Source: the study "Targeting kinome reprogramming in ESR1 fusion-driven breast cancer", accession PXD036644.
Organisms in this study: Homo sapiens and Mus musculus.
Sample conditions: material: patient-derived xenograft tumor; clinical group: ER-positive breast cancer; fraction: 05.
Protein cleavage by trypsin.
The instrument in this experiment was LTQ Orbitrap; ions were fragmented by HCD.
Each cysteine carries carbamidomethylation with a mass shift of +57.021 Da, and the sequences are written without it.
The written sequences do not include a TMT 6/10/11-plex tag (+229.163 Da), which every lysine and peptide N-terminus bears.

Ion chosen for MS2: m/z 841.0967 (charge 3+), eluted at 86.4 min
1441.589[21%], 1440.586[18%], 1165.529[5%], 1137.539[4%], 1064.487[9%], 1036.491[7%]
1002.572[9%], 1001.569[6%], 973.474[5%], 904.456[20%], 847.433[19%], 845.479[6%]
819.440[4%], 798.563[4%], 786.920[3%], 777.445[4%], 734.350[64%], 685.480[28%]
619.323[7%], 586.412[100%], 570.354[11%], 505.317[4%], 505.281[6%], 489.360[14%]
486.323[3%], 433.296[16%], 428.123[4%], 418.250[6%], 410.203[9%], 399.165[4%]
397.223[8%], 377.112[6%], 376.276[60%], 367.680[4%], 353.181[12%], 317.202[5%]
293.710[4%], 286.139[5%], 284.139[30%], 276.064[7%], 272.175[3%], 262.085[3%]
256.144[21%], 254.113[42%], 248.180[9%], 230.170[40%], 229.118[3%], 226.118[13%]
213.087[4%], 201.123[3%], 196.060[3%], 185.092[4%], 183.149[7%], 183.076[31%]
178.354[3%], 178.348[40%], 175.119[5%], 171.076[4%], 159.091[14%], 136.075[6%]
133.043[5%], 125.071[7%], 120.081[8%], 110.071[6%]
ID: STSNDLGCTCDPWIVPIK
Certainty: 0.99
PTMs: only the fixed ones
Elemental formula: C104[13C]8H179N25[15N]2O34S2
Calculated mass: 2520.2758 Da
Intensity explained: 67%
Cleavages seen: 15 of 17
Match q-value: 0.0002
Protein: Ectonucleotide pyrophosphatase/phosphodiesterase family member 1 (Enpp1, P06802)
Neutral mass: 2520.268 Da
Residues the ladder does not order: C10-D11, P12-W13
Ions assigned:
imm. C(cam): 133.043
imm. W: 159.091
internal DP-CO: 185.092
internal DL-CO: 201.123
internal DP: 213.087
internal DL: 229.118
tag ion: 230.170
internal PW-CO: 256.144
internal CT: 262.085
internal CD: 276.064
internal PW: 284.139
internal DLG: 286.139
y3++: 293.710
b1: 317.202
y1: 376.276
internal TCD: 377.112
internal PWI: 397.223
internal DPW: 399.165
b2: 418.250
y2: 489.360
b3: 505.281
y3: 586.412
b4: 619.323
y4: 685.480
b5: 734.350
y5: 798.563
a6: 819.440
b6: 847.433
b7: 904.456
a8: 1036.491
b8: 1064.487
a9: 1137.539
b9: 1165.529
b11: 1440.586
b11 M+1: 1441.589